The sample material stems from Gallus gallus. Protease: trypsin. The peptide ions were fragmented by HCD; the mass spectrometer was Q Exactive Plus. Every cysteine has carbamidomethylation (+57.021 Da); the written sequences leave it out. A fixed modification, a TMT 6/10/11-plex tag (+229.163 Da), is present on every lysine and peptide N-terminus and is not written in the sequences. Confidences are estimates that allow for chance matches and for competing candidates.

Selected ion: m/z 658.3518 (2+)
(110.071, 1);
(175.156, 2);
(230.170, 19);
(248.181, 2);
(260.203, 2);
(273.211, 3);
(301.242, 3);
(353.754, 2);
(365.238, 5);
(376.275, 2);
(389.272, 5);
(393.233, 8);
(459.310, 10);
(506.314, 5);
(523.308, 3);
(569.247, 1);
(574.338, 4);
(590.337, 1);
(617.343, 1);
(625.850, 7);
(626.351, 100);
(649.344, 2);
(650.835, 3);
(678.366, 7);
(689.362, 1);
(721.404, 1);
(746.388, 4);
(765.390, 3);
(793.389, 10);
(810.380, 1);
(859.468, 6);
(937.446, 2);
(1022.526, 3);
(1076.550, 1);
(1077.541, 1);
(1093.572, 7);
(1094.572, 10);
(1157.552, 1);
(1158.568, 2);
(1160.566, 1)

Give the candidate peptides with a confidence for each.
YLGDDM(ox)K - 0.99

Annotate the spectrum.
  230.17 whole tag
  365.24 a1
  376.28 y1
  393.23 b1
  459.31 y2-CH4SO
  506.31 b2
  523.31 y2
  574.34 y3-CH4SO
  626.35 prec-CH4SO++
  649.34 prec-H2O++
  678.37 b4
  689.36 y4-CH4SO
  746.39 y5-CH4SO
  765.39 a5
  793.39 b5
  810.38 y5
  859.47 y6-CH4SO

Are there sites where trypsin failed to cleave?
No missed sites.